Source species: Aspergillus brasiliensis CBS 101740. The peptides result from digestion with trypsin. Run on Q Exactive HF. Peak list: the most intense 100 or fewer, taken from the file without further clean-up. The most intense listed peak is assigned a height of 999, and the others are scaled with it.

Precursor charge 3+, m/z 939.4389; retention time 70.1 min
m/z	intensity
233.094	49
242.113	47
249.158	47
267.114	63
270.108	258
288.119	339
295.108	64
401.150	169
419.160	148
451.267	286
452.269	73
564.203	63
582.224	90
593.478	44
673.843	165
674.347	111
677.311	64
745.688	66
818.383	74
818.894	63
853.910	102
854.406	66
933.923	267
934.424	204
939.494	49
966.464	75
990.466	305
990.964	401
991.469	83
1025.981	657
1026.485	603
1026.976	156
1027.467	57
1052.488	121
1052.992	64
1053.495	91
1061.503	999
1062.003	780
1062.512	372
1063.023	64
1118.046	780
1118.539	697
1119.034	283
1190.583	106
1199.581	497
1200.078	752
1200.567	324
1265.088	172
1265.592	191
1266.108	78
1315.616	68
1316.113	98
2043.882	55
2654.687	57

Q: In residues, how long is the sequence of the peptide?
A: Residue count: 25.

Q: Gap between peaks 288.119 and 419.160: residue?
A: A residue mass of 131.040, that of methionine (M), matches the observed gap of 131.041.

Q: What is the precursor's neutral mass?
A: The calculation (m/z − 1.00728) × 3 returns 2815.295 Da.

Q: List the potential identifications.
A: DATMYLAALC[Carbamidomethyl]ASSDRHSSEAIDLYR
P(correct): 99%

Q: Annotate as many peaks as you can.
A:
y3	451.267
y10	1190.583
y11²⁺	673.843
y14²⁺	818.383
y15²⁺	853.910
y16²⁺	933.923
y17²⁺	990.466
y18²⁺	1025.981
y19²⁺	1061.503
y20²⁺	1118.046
y21²⁺	1199.581
y22²⁺	1265.088
y23²⁺	1315.616
b3	288.119
b4	419.160
b5	582.224
y19-H2O²⁺	1052.488
b3-H2O	270.108
b4-H2O	401.150
internal TM	233.094
y3 M+1	452.269
y11²⁺ M+1	674.347
y15²⁺ M+1	854.406
y16²⁺ M+1	934.424
y17²⁺ M+1	990.964
y17²⁺ M+2	991.469
y18²⁺ M+1	1026.485
y19-H2O²⁺ M+1	1052.992
y19-H2O²⁺ M+2	1053.495
y19²⁺ M+1	1062.003
y19²⁺ M+2	1062.512
y20²⁺ M+1	1118.539
y20²⁺ M+2	1119.034
y21²⁺ M+1	1200.078
y22²⁺ M+1	1265.592
y23²⁺ M+1	1316.113

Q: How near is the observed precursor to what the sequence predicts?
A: We calculate m/z 939.4375, so the error is +1.5 ppm.